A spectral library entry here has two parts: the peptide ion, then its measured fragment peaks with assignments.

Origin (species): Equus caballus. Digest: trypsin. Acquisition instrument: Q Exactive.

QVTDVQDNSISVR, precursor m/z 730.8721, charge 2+
1) 130.087	11
2) 136.076	24
3) 138.091	20
4) 147.113	27
5) 155.118	17
6) 158.093	9 <y1-NH3>
7) 171.077	5
8) 175.119	70 <y1>
9) 178.087	5
10) 182.129	66
11) 183.113	90
12) 187.108	16 <internal SV>
13) 189.087	5 <internal TD-CO>
14) 199.072	19 <internal TD-H2O>
15) 200.140	100 <a2>
16) 206.082	12
17) 210.124	27 <b2-H2O>
18) 211.108	23 <b2-NH3>
19) 217.082	47 <internal TD>
20) 221.802	5
21) 228.134	30 <b2>
22) 274.188	10 <y2>
23) 275.103	12
24) 286.151	11
25) 292.166	8
26) 293.113	13
27) 310.176	40
28) 316.149	7 <internal VTD>
29) 361.219	28 <y3>
30) 363.166	12
31) 404.146	26
32) 409.172	20
33) 422.156	10
34) 426.198	33 <b4-H2O>
35) 427.181	24 <b4-NH3>
36) 444.209	9 <b4>
37) 474.303	8 <y4>
38) 526.251	10 <b5-NH3>
39) 561.336	14 <y5>
40) 675.379	54 <y6>
41) 790.407	40 <y7>
42) 900.453	7 <y8-H2O>
43) 901.443	14 <y8-NH3>
44) 918.465	55 <y8>
45) 1017.534	34 <y9>
46) 1132.557	21 <y10>
47) 1233.608	64 <y11>
Match probability: 0.99

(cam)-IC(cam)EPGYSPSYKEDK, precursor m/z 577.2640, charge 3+
1) 130.086	11 <y1-NH3>
2) 133.043	7 <immonium C(cam)>
3) 136.076	58 <immonium Y>
4) 143.118	100 <a1>
5) 147.113	14 <y1>
6) 149.045	4
7) 155.081	13
8) 157.097	6
9) 167.055	10
10) 167.082	4
11) 169.097	4
12) 171.076	5
13) 175.119	9
14) 176.107	11
15) 185.092	7
16) 186.124	9
17) 188.139	15
18) 193.097	11
19) 195.113	4
20) 197.092	5
21) 199.054	2
22) 199.072	6
23) 199.108	4
24) 209.092	5
25) 214.118	13
26) 215.139	3
27) 216.098	7
28) 217.082	6
29) 221.084	5
30) 221.129	8
31) 223.108	4
32) 225.043	3
33) 230.150	3
34) 231.113	6
35) 239.095	28
36) 240.134	13
37) 248.160	15
38) 249.123	4
39) 254.114	3
40) 257.095	3
41) 258.127	4
42) 262.086	11
43) 262.139	12 <y2>
44) 285.010	40
45) 290.081	8
46) 290.149	4
47) 292.165	4
48) 299.062	23
49) 303.020	3
50) 303.148	8 <a2>
51) 308.124	3 <internal GYS>
52) 315.166	4
53) 318.145	3 <internal PGY>
54) 330.166	7
55) 331.143	11 <b2>
56) 344.976	7
57) 345.156	5
58) 350.207	4
59) 355.070	71
60) 359.203	5
61) 361.244	9
62) 363.166	4
63) 369.177	9
64) 373.081	4
65) 373.171	6 <y3-H2O>
66) 377.182	4
67) 387.166	4
68) 391.182	5 <y3>
69) 401.182	3
70) 405.176	5 <internal PGYS>
71) 415.037	5
72) 418.995	10
73) 423.201	3
74) 431.213	4
75) 460.186	15 <b3>
76) 476.251	4 <internal PSYK>
77) 519.279	6 <y4>
78) 571.285	7
79) 605.291	4 <internal PSYKE>
80) 614.259	6 <b5>
81) 628.305	20
82) 635.282	5
83) 682.341	6 <y5>
84) 692.303	14
85) 720.319	4 <internal PSYKED>
86) 727.369	3
87) 740.394	4
88) 769.371	7 <y6>
89) 791.368	4
90) 837.447	9
91) 841.417	6
92) 848.413	5 <y7-H2O>
93) 866.425	18 <y7>
94) 938.493	3
95) 953.455	10 <y8>
96) 1173.536	4 <y10>
97) 1270.589	4 <y11>
Match probability: 0.90